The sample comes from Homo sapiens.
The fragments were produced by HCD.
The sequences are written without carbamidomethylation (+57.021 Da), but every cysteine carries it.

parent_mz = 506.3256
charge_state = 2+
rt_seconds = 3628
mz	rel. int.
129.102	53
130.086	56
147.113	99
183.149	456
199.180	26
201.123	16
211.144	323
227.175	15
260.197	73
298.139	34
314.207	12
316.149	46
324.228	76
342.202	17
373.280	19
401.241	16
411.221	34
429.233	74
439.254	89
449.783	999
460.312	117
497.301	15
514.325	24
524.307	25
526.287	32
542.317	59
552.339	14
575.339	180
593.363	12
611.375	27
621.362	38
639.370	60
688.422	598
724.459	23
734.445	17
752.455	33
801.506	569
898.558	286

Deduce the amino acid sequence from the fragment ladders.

Precursor m/z 506.3256, charge 2+, neutral mass 1010.637 Da.

y ions in order from the C-terminus, measured from water plus a proton (19.018):
y1 147.113: +128.095 = K
y2 260.197: +113.084 = L/I
y3 373.280: +113.083 = L/I
y4 460.312: +87.032 = S
y5 575.339: +115.027 = D
y6 688.422: +113.083 = L/I
y7 801.506: +113.084 = L/I
y8 898.558: +97.052 = P
MH+ minus the last y ion: 113.09 = L/I

b series, reading in from the N-terminus, initial value a proton (1.007):
b2 211.144: +210.137 = possibly L/I + P
b3 324.228: +113.084 = L/I
b5 552.339: +228.111 = possibly D + L/I, or E + V, or M + P
b6 639.370: +87.031 = S
b7 752.455: +113.085 = L/I
What is left from the last b ion to MH+ less water: 241.18 = possibly K + L/I

So the match is LPLLDSLLK, and its mass works out to 1010.638 Da. The ladders do not distinguish L from I.

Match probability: 99%
Explained peaks: 129.102 [y1-H2O], 130.086 [y1-NH3], 147.113 [y1], 183.149 [a2], 199.180 [internal LL-CO], 201.123 [internal SL], 211.144 [b2], 227.175 [internal LL], 260.197 [y2], 298.139 [internal LDS-H2O], 314.207 [internal SLL], 316.149 [internal LDS], 324.228 [b3], 342.202 [internal LLD], 373.280 [y3], 429.233 [internal LLDS], 439.254 [internal PLLD], 449.783 [y8^2], 460.312 [y4], 526.287 [internal PLLDS], 552.339 [b5], 575.339 [y5], 611.375 [a6], 621.362 [b6-H2O], 639.370 [b6], 688.422 [y6], 724.459 [a7], 734.445 [b7-H2O], 752.455 [b7], 801.506 [y7], 898.558 [y8]